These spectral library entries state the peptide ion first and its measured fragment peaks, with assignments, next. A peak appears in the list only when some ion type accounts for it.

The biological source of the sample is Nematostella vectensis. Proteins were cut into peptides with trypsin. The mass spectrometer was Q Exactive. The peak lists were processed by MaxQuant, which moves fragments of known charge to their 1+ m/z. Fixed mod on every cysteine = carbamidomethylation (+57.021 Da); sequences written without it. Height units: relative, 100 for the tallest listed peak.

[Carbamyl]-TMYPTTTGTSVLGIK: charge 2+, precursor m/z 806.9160
(129.102 6) = y1-18, (130.086 2) = y1-17, (136.076 59) = Y immonium, (145.061 2) = b1, (147.112 5) = y1, (159.076 2) = int(TG)
(171.113 4) = int(LG), (181.098 2) = int(PT-18), (199.107 7) = int(PT), (248.106 5) = a2, (258.090 64) = b2-18, (276.101 21) = b2
(317.218 4) = y3, (411.171 2) = a3, (430.303 3) = y4, (439.163 2) = b3, (479.777 1) = y10-18^2, (669.362 2) = y13^2
(669.870 2) = y13^2+i, (774.469 8) = y8, (875.521 10) = y9, (976.568 9) = y10, (1077.614 8) = y11, (1156.662 4) = y12-18
(1174.667 100) = y12
Match confidence: high

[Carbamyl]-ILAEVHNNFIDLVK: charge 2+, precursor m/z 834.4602
(120.081 74) = F immonium, (129.102 74) = a1, (130.086 34) = y1-17, (147.113 47) = y1, (157.097 46) = b1, (157.134 5) = int(LA-28)
(185.129 12) = int(LA), (201.088 9) = int(AE), (201.123 15) = int(EV-28), (229.118 12) = int(EV), (246.181 28) = y2, (261.159 6) = int(FI)
(270.181 69) = b2, (314.172 18) = int(LAE), (341.218 45) = b3, (359.267 19) = y3, (375.203 24) = int(NFI), (470.263 34) = b4
(474.293 15) = y4, (541.780 5) = y9-17^2, (599.833 5) = y10^2, (820.426 5) = b7, (848.484 4) = y7, (934.471 6) = b8
(962.523 37) = y8, (1081.552 18) = b9, (1099.588 100) = y9, (1198.656 24) = y10, (1291.641 9) = b11-18, (1309.662 35) = b11
(1327.692 13) = y11, (1398.741 42) = y12, (1422.730 9) = b12, (1511.814 32) = y13
Match confidence: high

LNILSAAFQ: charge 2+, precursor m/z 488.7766
(84.045 15) = Q-17 immonium, (86.097 54) = L/I immonium, (87.056 7) = N immonium, (101.071 8) = Q immonium, (120.081 62) = F immonium, (130.050 51) = y1-17
(147.076 100) = y1, (159.076 3) = int(SA), (183.113 5) = int(LS-18), (191.118 4) = int(AF-28), (200.140 6) = a2, (201.122 1) = int(LS)
(211.107 5) = b2-17, (219.113 3) = int(AF), (228.134 48) = b2, (230.113 10) = int(SAA), (277.118 8) = y2-17, (290.148 1) = int(AAF)
(294.145 30) = y2, (341.218 16) = b3, (343.196 4) = int(LSAA), (365.183 1) = y3, (377.182 4) = int(SAAF), (594.362 1) = b6-18
(612.371 1) = b6
Match confidence: high